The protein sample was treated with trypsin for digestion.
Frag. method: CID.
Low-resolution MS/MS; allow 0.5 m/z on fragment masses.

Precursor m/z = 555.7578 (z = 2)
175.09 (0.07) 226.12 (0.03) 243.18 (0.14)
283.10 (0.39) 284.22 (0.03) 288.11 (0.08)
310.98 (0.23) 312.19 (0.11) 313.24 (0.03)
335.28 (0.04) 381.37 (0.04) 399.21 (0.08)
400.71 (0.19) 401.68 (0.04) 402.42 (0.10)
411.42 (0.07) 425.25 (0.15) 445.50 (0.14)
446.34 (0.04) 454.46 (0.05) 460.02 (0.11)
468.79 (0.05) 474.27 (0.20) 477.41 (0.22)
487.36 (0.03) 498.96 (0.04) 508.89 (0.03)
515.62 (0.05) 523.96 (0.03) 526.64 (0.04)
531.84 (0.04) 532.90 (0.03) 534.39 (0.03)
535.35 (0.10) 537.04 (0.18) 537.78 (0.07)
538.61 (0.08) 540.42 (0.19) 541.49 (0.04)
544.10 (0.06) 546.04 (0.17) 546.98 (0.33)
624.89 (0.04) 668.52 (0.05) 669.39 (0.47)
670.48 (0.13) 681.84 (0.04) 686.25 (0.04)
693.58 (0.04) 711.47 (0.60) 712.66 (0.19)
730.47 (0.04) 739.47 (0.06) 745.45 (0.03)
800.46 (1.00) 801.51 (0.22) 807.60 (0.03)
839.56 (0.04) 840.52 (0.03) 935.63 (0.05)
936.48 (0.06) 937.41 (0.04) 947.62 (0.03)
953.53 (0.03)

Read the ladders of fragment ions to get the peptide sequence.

The precursor ion (m/z 555.7578, charge 2+) has a neutral mass of 1109.501 Da.

The y series goes from the C-terminus, and its starting value is water plus a proton (19.018):
y1 175.09: +156.07 = R
y2 312.19: +137.10 = H
y3 425.25: +113.06 = L/I
y4 540.42: +115.17 = D
y5 669.39: +128.97 = E
y6 800.46: +131.07 = M
y7 947.62: +147.16 = F
What is left from the last y ion to MH+: 162.89 = Y

b ladder from the N-terminus, baseline proton = 1.007:
b 686.25: +685.24 = an unread stretch
b 936.48: +250.23 = possibly H + L/I, or S + Y (order not shown)
From the final b ion to the full peptide (MH+, water subtracted): 156.02 = R

The matching peptide is YFMEDIHR; 1109.496 Da is its calculated mass. The steps do not tell L from I, so the letters chosen there are not shown by the ladders.

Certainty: 0.99
Assignments:
- 175.09: y(1)
- 283.10: a(2)
- 312.19: y(2)
- 400.71: y(6)++
- 425.25: y(3)
- 474.27: y(7)++
- 540.42: y(4)
- 541.49: y(4) isotope
- 546.98: prec-H2O++
- 669.39: y(5)
- 670.48: y(5) isotope
- 686.25: b(5)
- 800.46: y(6)
- 801.51: y(6) isotope
- 936.48: b(7)
- 937.41: b(7) isotope
- 947.62: y(7)